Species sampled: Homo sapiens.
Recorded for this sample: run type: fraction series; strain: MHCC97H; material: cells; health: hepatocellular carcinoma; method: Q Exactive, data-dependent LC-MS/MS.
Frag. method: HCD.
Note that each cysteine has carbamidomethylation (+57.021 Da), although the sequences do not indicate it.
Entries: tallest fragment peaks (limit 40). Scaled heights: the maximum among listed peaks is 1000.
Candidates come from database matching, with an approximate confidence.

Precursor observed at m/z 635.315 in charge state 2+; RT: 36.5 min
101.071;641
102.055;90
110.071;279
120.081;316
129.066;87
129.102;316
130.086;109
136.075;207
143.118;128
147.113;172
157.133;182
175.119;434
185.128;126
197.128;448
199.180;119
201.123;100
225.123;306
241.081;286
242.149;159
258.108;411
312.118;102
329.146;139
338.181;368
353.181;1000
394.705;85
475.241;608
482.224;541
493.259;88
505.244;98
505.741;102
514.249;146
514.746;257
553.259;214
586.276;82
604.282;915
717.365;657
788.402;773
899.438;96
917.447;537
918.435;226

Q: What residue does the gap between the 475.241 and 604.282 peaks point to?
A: The interval measures 129.041 and matches glutamate (E), residue mass 129.043.

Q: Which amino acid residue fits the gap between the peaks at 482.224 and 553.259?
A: The two peaks differ by 71.035; this matches alanine (A), residue mass 71.037.

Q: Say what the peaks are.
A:
mz,ion
101.071,immonium Q
102.055,immonium E
110.071,immonium H
136.075,immonium Y
157.133,int. AI-CO
175.119,y1
185.128,int. AI
197.128,a2
225.123,b2
242.149,int. LQ
258.108,int. QE
329.146,int. QEA
338.181,y2
353.181,b3
394.705,y6²⁺
475.241,y3
482.224,b4
514.249,y8-H2O²⁺
514.746,y8-NH3²⁺
553.259,b5
586.276,y4-H2O
604.282,y4
717.365,y5
788.402,y6
899.438,y7-H2O
917.447,y7

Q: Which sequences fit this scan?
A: [Gln->pyro-Glu]-QLQEAIEHYR, 0.99

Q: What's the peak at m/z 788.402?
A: mz=788.402; ion=y6; description=the last 6 residues (AIEHYR), charge 1+

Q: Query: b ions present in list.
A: b2, b3, b4 and b5.